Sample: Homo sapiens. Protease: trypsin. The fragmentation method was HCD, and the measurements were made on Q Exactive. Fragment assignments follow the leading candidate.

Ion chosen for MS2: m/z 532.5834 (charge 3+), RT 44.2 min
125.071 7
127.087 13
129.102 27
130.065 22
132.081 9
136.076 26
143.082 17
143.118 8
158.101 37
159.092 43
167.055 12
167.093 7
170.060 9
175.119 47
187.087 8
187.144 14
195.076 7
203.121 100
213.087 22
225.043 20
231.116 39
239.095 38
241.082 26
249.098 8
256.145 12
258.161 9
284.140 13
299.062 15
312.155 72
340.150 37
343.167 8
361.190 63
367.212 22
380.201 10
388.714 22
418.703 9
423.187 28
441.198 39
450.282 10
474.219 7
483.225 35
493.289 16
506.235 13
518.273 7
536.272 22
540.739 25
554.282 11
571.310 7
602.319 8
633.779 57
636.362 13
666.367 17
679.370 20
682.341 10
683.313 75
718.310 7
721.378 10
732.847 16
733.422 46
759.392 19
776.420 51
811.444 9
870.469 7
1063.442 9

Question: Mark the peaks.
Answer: 159.092 imm W; 175.119 y1+; 203.121 a2+; 231.116 b2+; 361.190 y6++; 418.703 y7++; 474.219 y8-H2O++; 483.225 y8++; 540.739 y9++; 633.779 y10++; 683.313 y11++; 721.378 y6+; 732.847 y12++; 1063.442 y9-NH3+

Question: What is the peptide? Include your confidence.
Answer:
- MVVWDEDGFQ(deam)GRR (0.95)

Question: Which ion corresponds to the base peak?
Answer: The annotation at m/z 203.121 is a2+, which stands for the first 2 residues (MV), charge 1+, minus CO.

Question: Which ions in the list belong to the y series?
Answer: y1, y6, y7, y8, y9, y10, y11 and y12.

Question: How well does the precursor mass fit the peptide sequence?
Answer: Referenced to the computed m/z of 532.5806, the error is +5.3 ppm.

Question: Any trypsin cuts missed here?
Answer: 1 skipped, after R12.